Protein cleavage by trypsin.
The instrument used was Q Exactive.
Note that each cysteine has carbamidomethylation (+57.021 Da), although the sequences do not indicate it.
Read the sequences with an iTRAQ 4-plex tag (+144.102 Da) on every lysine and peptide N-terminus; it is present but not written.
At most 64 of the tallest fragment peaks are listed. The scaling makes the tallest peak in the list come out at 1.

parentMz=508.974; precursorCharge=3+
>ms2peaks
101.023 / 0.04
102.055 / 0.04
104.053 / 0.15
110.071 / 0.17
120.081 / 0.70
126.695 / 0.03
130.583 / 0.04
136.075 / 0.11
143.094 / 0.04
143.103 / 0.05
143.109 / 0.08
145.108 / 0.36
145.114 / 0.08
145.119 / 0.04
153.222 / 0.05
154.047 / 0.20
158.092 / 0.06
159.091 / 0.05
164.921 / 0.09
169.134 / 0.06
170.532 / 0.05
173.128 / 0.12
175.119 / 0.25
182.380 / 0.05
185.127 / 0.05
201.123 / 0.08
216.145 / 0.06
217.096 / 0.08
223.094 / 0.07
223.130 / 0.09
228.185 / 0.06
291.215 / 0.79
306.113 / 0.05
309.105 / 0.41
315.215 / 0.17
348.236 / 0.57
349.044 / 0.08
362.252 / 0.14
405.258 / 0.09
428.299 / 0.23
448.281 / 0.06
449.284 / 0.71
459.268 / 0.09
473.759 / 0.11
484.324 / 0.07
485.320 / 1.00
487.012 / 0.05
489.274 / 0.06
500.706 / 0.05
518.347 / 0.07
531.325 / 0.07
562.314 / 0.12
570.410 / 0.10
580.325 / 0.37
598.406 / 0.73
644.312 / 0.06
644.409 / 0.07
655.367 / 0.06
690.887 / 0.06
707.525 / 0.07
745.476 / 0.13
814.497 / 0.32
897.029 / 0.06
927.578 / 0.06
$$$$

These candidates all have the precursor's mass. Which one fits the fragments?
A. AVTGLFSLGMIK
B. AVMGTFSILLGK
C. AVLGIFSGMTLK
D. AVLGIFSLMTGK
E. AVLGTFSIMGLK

Candidate D: AVLGIFSLMTGK.

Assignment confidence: confident
Annotation:
Imm-M 104.053
Imm-F 120.081
cleaved tag 145.108
internal SL-CO 173.128
internal SL 201.123
b1 216.145
y1 291.215
b2 315.215
y2 348.236
b3 428.299
y3 449.284
b4 485.320
y4-H2O 562.314
a5 570.410
y4 580.325
b5 598.406
b6 745.476
b7-H2O 814.497
b8-H2O 927.578